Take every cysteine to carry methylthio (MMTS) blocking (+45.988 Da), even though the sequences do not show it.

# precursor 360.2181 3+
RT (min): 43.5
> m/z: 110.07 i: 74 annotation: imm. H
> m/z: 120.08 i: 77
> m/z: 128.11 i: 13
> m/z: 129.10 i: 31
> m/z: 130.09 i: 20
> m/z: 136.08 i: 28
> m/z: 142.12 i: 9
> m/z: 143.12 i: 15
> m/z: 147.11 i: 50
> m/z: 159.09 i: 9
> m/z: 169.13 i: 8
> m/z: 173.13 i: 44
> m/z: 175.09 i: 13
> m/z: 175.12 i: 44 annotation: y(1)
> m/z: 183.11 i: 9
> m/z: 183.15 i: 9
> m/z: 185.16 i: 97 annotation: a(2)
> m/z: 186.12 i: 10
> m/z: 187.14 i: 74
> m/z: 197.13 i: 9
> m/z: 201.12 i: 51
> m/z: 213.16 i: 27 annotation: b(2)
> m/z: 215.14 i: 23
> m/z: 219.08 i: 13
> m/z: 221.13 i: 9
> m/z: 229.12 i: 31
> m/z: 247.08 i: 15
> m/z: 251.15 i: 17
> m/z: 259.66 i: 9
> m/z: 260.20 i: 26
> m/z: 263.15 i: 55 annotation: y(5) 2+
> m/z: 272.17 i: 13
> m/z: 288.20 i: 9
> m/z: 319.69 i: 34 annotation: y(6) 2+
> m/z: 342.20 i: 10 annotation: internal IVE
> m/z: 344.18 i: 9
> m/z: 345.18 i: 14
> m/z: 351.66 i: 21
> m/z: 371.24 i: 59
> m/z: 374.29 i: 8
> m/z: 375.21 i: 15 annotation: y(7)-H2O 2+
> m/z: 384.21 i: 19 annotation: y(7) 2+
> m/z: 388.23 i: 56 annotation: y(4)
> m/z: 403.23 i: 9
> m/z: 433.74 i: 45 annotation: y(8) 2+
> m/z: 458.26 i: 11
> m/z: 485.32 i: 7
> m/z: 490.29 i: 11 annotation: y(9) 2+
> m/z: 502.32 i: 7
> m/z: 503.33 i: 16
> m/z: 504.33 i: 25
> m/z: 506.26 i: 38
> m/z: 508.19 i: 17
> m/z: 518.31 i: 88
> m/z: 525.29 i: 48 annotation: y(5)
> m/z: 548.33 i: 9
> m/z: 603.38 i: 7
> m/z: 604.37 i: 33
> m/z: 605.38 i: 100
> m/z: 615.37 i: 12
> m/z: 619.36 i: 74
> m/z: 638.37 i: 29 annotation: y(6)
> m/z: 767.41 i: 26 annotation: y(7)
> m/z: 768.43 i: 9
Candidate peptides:
* VIVEIHGVGR (confidence 0.99)
Mods: none; Elemental formula: C48H83N15O13; Theoretical neutral mass: 1077.6295 Da; Cleavages seen: 7 of 9; Protein match: 1-phosphatidylinositol 4,5-bisphosphate phosphodiesterase delta-1 (Plcd1, P10688); Protein's organism: Rattus norvegicus; Observed mass: 1077.632 Da

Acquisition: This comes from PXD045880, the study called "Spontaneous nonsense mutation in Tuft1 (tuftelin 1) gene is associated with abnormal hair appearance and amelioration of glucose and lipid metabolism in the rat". This one is from Rattus norvegicus. The sample: strain: BXH6 recombinant inbred; material: liver; genotype: wild type. For digestion, trypsin was used. Tandem mass spectra were obtained on Orbitrap Exploris 480 by means of HCD fragmentation.